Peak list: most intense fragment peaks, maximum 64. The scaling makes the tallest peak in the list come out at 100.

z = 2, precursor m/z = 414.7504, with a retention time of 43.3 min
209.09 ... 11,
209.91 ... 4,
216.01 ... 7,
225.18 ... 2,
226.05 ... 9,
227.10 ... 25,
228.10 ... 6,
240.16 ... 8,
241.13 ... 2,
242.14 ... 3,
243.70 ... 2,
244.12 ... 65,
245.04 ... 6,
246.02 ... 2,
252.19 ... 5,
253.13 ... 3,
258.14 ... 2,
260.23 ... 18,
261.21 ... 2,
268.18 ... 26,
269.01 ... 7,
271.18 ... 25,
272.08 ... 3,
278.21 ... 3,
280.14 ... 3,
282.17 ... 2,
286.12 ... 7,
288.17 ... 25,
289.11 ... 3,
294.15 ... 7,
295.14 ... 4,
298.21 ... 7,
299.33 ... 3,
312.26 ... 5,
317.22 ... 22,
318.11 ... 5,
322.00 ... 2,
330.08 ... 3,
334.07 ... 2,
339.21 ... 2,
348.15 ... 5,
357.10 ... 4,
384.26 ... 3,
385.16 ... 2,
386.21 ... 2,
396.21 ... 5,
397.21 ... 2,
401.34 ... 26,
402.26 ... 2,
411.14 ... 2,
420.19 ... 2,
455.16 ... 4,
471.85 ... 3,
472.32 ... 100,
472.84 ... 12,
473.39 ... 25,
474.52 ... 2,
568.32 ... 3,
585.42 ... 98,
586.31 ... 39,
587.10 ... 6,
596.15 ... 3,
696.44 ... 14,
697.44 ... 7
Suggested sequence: RSLLDPK - 30%; DQIAIIR - 25%; another sequence or form - 45%
Another sequence also explains some of the peaks.
Peaks accounted for for the first candidate: 226.05 (b2-H2O or y2-H2O); 227.10 (b2-NH3 or y2-NH3); 244.12 (y2 or b2); 472.32 (y4); 585.42 (y5); 586.31 (y5 isotope)

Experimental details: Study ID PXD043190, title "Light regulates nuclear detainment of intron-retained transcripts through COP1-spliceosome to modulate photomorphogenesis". The specimen is from Arabidopsis thaliana. Recorded for this sample: genotype: DCS6 overexpression (YFP tag); treatment: immunoprecipitation bait DCS6 (YFP tag). Digest: trypsin. The measurements used Orbitrap Fusion as the mass spectrometer and HCD for fragmentation. Expect fragment mass errors of up to 0.5 m/z.